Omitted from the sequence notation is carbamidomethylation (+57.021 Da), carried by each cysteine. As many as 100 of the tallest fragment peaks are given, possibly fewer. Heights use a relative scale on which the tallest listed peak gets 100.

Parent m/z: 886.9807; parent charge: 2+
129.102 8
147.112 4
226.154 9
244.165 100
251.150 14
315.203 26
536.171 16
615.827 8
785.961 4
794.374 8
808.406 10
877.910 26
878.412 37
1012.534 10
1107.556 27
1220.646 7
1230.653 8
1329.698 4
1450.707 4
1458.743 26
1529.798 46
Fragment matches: 147.112: y(1) +K, 244.165: y(2) +P, 315.203: y(3) +A, 785.961: y(14)(2+), 1012.534: b(9), 1230.653: b(11) +FA, 615.827: b(11)(2+), 1329.698: b(12) +V, 1458.743: b(13) +E, 1529.798: b(14) +A, 129.102: y(1)-18, 226.154: y(2)-18
Likeliest peptide: SDRLVVVQDFAVEAPK
ID confidence: 90%
Mods: none
Formula: C79H129N21O25
Theoretical neutral mass: 1771.9468 Da
Backbone bonds with an ion: 7 of 15
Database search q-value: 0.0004
Protein match: Large ribosomal subunit protein uL4 (rplD, Q88QN4)
Residues whose order the peaks leave open: S1-D2, R3-D9, F10-A11

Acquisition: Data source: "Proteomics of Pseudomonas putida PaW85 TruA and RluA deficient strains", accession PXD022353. In terms of species, the sample is from Pseudomonas putida KT2440. Sample details: strain: PaW85 (KT2440 isogenic); material: whole cells; genotype: truA deletion; medium: M9 glucose + casamino acids; time: mid-log phase. Enzyme used for proteolysis: trypsin. Acquired on LTQ Orbitrap XL.